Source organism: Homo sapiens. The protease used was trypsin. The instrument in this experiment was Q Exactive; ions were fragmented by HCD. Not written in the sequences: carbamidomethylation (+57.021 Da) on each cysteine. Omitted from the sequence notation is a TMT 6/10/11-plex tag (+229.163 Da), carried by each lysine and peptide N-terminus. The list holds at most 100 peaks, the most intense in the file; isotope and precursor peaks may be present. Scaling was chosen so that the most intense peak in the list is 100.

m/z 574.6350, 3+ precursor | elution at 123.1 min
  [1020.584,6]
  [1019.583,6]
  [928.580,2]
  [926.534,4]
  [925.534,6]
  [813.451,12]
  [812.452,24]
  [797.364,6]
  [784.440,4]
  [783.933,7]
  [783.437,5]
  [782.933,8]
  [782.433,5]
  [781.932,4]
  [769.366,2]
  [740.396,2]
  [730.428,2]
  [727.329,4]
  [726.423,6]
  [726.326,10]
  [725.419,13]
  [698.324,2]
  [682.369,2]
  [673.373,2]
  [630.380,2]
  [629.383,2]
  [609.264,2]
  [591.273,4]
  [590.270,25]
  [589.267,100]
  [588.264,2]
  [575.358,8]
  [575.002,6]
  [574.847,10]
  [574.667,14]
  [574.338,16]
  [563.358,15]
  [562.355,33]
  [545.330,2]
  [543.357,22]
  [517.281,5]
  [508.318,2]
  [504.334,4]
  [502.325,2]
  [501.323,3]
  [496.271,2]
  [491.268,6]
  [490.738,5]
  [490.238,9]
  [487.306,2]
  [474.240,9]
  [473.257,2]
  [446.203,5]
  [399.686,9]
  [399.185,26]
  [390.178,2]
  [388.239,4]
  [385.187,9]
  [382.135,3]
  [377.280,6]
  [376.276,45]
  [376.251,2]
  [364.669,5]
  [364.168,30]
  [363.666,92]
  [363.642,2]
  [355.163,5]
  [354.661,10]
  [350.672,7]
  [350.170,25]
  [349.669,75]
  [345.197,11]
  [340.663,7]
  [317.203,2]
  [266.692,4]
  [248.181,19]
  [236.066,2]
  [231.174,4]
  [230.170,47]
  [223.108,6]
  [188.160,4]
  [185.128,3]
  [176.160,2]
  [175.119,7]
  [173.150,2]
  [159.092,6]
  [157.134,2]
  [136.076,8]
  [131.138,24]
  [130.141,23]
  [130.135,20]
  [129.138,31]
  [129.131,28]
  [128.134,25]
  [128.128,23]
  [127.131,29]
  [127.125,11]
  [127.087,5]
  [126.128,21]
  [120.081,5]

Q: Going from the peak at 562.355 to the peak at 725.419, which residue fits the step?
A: The step is 163.064; tyrosine (Y) has residue mass 163.063 and matches it.

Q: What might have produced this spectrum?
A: DEDHALSYWK - very strong, 99%

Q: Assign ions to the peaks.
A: 376.276 is y1 +K; 562.355 is y2 +W; 725.419 is y3 +Y; 812.452 is y4 +S; 925.534 is y5 +L; 345.197 is b1 +D; 474.240 is b2 +E; 589.267 is b3 +D; 726.326 is b4 +H; 363.666 is b4²⁺; 797.364 is b5 +A; 399.185 is b5²⁺; 545.330 is y2-NH3; 354.661 is b4-H2O²⁺; 390.178 is b5-H2O²⁺; 490.238 is b7-H2O²⁺; 317.203 is a1; 769.366 is a5; 157.134 is internal-AL-CO; 185.128 is internal-AL; 382.135 is internal-EDH; 136.076 is imm Y; 159.092 is imm W; 230.170 is tag ion; 126.128 is reporter ion; 127.125 is reporter ion; 127.131 is reporter ion; 128.128 is reporter ion; 128.134 is reporter ion; 129.131 is reporter ion; 129.138 is reporter ion; 130.135 is reporter ion; 130.141 is reporter ion; 131.138 is reporter ion; 231.174 is tag ion isotope; 355.163 is b4-H2O²⁺ isotope; 364.168 is b4²⁺ isotope; 364.669 is b4²⁺ 2nd isotope; 377.280 is y1 isotope; 399.686 is b5²⁺ isotope; 490.738 is b7-H2O²⁺ isotope; 563.358 is y2 isotope; 590.270 is b3 isotope; 591.273 is b3 2nd isotope; 726.423 is y3 isotope; 727.329 is b4 isotope; 813.451 is y4 isotope; 926.534 is y5 isotope

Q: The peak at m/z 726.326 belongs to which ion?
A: The peak at m/z 726.326 is b4: the first 4 residues (DEDH), charge 1+.

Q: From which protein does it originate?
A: Tyrosine-protein phosphatase non-receptor type 1 (PTPN1, P18031), residues 398 to 407.